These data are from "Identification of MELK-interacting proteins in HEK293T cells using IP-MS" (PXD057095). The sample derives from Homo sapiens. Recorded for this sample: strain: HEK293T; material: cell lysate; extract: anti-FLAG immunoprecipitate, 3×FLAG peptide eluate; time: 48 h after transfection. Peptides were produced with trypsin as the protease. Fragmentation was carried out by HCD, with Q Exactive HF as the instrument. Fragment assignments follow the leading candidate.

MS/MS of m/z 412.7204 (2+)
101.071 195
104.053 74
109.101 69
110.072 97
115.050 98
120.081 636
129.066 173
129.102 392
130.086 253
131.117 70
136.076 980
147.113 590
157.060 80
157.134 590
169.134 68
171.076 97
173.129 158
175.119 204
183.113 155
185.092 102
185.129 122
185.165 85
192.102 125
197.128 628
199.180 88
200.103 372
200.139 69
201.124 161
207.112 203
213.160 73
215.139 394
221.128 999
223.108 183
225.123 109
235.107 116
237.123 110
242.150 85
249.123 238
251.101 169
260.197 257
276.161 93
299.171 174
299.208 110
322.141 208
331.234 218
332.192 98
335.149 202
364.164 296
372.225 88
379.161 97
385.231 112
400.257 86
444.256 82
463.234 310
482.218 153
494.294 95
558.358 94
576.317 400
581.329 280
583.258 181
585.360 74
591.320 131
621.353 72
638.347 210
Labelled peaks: 221.128 = a2, 120.081 = F immonium, 147.113 = y1, 576.317 = y5, 129.102 = y1-H2O, 463.234 = y4, 364.164 = y3, 130.086 = y1-NH3, 249.123 = b2
Candidate: TFIVGC[+57.0215]K (confidence 98%)
Modifications: carbamidomethylation on C6
Molecular formula: C37H61N9O10S
Monoisotopic mass: 823.4262 Da
Matched intensity: 30%
Bonds covered: 4 of 6
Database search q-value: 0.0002
From protein: WD repeat-containing protein 75 (WDR75, Q8IWA0)
Protein positions: 95-101
Protein's organism: Homo sapiens
Measured neutral mass: 823.426 Da
Residues whose order the peaks leave open: T1-F2, G5-C6